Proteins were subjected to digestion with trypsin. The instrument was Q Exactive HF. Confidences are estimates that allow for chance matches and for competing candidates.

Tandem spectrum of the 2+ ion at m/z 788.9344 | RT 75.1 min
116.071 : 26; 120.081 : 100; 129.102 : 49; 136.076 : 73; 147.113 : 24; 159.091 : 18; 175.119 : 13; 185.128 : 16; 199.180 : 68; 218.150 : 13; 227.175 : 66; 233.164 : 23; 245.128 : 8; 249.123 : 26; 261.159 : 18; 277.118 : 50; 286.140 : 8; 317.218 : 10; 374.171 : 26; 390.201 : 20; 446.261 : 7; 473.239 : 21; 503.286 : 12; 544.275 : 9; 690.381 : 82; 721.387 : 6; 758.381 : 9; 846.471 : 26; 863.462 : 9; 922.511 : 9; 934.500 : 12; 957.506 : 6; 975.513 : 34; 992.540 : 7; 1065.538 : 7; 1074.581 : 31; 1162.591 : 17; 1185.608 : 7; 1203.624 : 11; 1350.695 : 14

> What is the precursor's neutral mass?
Neutral mass = 2 × (m/z − 1.00728) = 1575.854 Da.

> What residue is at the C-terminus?
Lysine [K].

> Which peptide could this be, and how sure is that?
ILFEVEGVPFDIAK
Certainty: 99%

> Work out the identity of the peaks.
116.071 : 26 [n/a]; 120.081 : 100 [imm. F]; 129.102 : 49 [y1-H2O]; 136.076 : 73 [n/a]; 147.113 : 24 [y1]; 159.091 : 18 [n/a]; 175.119 : 13 [n/a]; 185.128 : 16 [int(IA)]; 199.180 : 68 [a2]; 218.150 : 13 [y2]; 227.175 : 66 [b2]; 233.164 : 23 [int(LF-CO)]; 245.128 : 8 [int(PF)]; 249.123 : 26 [int(FE-CO)]; 261.159 : 18 [int(LF)]; 277.118 : 50 [int(FE)]; 286.140 : 8 [int(VEG)]; 317.218 : 10 [n/a]; 374.171 : 26 [n/a]; 390.201 : 20 [int(LFE)]; 446.261 : 7 [y4]; 473.239 : 21 [int(PFDI)]; 503.286 : 12 [b4]; 544.275 : 9 [int(PFDIA)]; 690.381 : 82 [y6]; 721.387 : 6 [n/a]; 758.381 : 9 [n/a]; 846.471 : 26 [y8]; 863.462 : 9 [n/a]; 922.511 : 9 [n/a]; 934.500 : 12 [n/a]; 957.506 : 6 [y9-H2O]; 975.513 : 34 [y9]; 992.540 : 7 [n/a]; 1065.538 : 7 [n/a]; 1074.581 : 31 [y10]; 1162.591 : 17 [n/a]; 1185.608 : 7 [y11-H2O]; 1203.624 : 11 [y11]; 1350.695 : 14 [y12]

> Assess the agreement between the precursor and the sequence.
The calculated m/z equals 788.9347; accordingly, the error equals -0.4 ppm.

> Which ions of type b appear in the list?
b2 and b4.

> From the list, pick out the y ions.
y1, y2, y4, y6, y8, y9, y10, y11 and y12.